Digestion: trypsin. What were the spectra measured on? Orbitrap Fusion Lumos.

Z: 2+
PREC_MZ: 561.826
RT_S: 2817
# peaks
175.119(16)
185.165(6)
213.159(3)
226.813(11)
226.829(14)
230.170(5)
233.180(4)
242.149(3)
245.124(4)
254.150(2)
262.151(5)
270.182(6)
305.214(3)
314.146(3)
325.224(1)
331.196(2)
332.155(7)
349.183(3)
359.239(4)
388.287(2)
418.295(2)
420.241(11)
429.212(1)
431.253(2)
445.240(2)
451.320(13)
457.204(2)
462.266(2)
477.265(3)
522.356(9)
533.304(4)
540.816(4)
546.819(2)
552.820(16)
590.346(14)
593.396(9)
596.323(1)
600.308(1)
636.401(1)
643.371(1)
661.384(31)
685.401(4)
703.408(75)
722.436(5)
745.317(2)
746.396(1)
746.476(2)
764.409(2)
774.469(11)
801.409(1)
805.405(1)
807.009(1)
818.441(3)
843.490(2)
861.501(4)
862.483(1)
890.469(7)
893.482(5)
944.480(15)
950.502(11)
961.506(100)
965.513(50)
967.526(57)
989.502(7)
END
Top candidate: [+304.2071]-DGLALSSR
Estimated confidence: 0.99
Formula: C41[13C]7H84N12[15N]2O16
Monoisotopic mass: 1121.6365 Da
Precursor neutral mass: 1121.637 Da
Residues the ladder does not order: none
Fragment ions:
175.119 → y1
242.149 → int GLA
245.124 → y2-NH3
262.151 → y2
305.214 → intact tag
332.155 → y3-NH3
349.183 → y3
420.241 → b1
445.240 → y4-NH3
462.266 → y4
477.265 → b2
533.304 → y5
552.820 → parent-H2O^2
590.346 → b3
643.371 → b4-H2O
661.384 → b4
685.401 → y7-H2O
703.408 → y7
746.476 → a5
774.469 → b5
843.490 → b6-H2O
861.501 → b6